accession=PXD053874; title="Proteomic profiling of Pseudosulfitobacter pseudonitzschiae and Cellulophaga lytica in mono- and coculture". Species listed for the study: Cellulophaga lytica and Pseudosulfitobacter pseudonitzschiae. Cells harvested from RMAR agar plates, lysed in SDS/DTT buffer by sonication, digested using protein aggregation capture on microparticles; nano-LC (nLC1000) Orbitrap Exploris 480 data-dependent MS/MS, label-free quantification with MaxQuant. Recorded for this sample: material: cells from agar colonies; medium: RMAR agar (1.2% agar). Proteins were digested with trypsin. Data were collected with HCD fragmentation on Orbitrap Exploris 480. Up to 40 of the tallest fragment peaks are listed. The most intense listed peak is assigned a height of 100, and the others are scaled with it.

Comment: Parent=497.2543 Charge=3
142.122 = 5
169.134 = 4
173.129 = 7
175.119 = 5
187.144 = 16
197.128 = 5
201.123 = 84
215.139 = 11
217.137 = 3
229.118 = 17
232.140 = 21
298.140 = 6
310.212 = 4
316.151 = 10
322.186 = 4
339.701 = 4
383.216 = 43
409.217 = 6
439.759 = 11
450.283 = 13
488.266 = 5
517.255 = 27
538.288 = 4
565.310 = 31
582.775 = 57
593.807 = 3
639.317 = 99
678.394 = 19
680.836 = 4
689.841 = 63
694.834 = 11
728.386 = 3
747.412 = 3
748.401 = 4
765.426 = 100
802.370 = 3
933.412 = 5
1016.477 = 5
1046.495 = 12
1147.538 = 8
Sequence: DGLEYAIANHMKK (60%)
Neutral mass: 1488.741 Da
Fragment matches: y6 = 728.386 | y9++ = 538.288 | y10-H2O++ = 593.807
Further peaks fit a co-eluting peptide: DISIDKFR (2+), giving y1 = 175.119 | b2 = 229.118 | b3 = 316.151 | y2 = 322.186 | y3 = 450.283 | y4 = 565.310 | y5 = 678.394 | y6 = 765.426